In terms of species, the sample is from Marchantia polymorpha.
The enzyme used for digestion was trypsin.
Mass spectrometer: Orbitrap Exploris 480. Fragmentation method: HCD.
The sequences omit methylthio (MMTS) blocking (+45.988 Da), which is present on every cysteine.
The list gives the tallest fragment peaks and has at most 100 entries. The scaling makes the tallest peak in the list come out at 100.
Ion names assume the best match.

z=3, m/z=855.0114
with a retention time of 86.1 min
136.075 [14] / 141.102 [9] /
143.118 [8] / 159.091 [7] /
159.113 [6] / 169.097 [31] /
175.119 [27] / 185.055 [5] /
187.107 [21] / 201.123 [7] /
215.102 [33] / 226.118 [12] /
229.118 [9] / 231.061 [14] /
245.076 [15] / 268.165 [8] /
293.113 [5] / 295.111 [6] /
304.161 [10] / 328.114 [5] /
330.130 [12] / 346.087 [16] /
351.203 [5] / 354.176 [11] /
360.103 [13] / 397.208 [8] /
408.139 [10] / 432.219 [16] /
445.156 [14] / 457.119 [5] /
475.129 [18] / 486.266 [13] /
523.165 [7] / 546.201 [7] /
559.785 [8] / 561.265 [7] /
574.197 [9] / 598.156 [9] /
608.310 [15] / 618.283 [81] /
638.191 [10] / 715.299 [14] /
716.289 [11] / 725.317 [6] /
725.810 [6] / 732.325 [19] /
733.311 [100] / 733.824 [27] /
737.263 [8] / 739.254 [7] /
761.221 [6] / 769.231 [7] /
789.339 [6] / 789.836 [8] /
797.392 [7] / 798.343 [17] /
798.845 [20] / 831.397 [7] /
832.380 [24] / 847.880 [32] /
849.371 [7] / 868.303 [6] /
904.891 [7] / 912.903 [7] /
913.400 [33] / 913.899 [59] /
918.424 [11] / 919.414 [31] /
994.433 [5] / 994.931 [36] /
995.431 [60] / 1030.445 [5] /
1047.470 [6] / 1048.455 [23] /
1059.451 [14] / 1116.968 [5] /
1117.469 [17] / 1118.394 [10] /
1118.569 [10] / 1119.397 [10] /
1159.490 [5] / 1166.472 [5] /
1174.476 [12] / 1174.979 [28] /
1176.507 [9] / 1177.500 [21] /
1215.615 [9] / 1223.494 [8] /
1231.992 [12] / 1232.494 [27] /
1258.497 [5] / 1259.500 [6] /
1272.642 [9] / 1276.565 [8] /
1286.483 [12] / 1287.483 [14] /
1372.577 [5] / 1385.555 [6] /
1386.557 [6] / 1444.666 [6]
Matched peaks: 136.075 immonium Y | 175.119 y1 | 187.107 a2 | 215.102 b2 | 268.165 internal PAV | 304.161 y2 | 330.130 b3 | 346.087 internal DDD | 360.103 internal DDE | 397.208 internal PAVE | 408.139 internal DEY | 432.219 y3 | 445.156 b4 | 475.129 internal DDDE | 523.165 internal DDEY | 546.201 a5 | 561.265 y4 | 574.197 b5 | 618.283 y5 | 715.299 y6-17 | 732.325 y6 | 737.263 b6 | 789.836 y14-18^2 | 798.845 y14^2 | 831.397 y7 | 868.303 b7 | 904.891 y16-18^2 | 913.899 y16^2 | 918.424 y8 | 995.431 y17^2 | 1030.445 y9-17 | 1047.470 y9 | 1117.469 y19^2 | 1159.490 y10-17 | 1166.472 y20-17^2 | 1174.979 y20^2 | 1176.507 y10 | 1223.494 y21-18^2 | 1232.494 y21^2
Leading candidate: VDDDEYMVEPAVEESVNGEQER with an aluminium ion in place of three protons (+23.958 Da) (unlocalised)
Confidence: 90%
Observed mass: 2562.012 Da